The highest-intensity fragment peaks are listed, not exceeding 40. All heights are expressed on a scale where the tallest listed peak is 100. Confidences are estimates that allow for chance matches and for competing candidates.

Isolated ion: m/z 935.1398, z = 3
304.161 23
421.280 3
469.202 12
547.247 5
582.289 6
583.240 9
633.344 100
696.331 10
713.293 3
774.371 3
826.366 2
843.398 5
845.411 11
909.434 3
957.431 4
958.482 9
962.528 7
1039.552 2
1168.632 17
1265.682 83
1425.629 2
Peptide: TANEGWAINPQNELPPILAQVAGDER [90%]
Mods: none; Elemental formula: C122H191N35O41; Calculated mass: 2802.3937 Da; Backbone bonds with an ion: 9 of 25; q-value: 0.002; Source protein: Probable M18 family aminopeptidase 2 (apeB, Q88M44); Protein positions: 160-185
Assigned peaks:
  304.16 y2+
  547.25 y5+
  774.37 y7+
  845.41 y8+
  1168.63 y11+
  1265.68 y12+
  633.34 y12++
  843.40 b8+
  957.43 b9+
  1425.63 b13+
  713.29 b7-NH3+
  826.37 b8-NH3+
  421.28 LPPI internal
  469.20 PQNE internal
  582.29 PQNEL internal

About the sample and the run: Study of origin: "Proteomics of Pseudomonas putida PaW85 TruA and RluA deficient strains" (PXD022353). Species of origin: Pseudomonas putida KT2440. Experimental condition: strain: PaW85 (KT2440 isogenic); material: whole cells; genotype: truA deletion; medium: M9 glucose + casamino acids; time: mid-log phase. Enzyme used for proteolysis: trypsin. The measurements were made on LTQ Orbitrap XL.